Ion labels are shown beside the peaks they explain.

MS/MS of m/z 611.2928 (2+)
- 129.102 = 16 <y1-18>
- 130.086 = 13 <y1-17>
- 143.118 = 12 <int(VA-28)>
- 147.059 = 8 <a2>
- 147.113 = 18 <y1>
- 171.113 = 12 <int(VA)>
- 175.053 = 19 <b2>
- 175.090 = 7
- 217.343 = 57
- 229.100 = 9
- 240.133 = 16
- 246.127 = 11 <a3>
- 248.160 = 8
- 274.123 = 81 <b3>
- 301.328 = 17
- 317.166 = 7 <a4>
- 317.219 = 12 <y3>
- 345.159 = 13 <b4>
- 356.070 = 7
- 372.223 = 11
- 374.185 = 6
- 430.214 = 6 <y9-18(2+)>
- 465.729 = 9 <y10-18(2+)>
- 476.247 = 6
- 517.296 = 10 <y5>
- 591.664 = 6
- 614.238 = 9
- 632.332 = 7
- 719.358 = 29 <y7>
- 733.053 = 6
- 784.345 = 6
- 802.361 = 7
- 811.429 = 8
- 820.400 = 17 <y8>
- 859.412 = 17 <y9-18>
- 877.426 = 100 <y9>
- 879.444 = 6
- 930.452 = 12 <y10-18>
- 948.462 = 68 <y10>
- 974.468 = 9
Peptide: ACVAGTSDAEAVK
Confidence in the match: very high
PTMs: none; Chemical formula: C49H84N14O20S; Cleavages seen: 8 of 12; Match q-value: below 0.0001; Precursor neutral mass: 1220.571 Da; Residues the ladder does not order: A1-C2, S7-D8, A9-E10, A11-V12

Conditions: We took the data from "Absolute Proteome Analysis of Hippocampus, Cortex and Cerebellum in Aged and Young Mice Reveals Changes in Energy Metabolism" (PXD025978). Taxon: Mus musculus. Proteolysis was carried out with trypsin. Instrument = Q Exactive HF; fragmentation = HCD.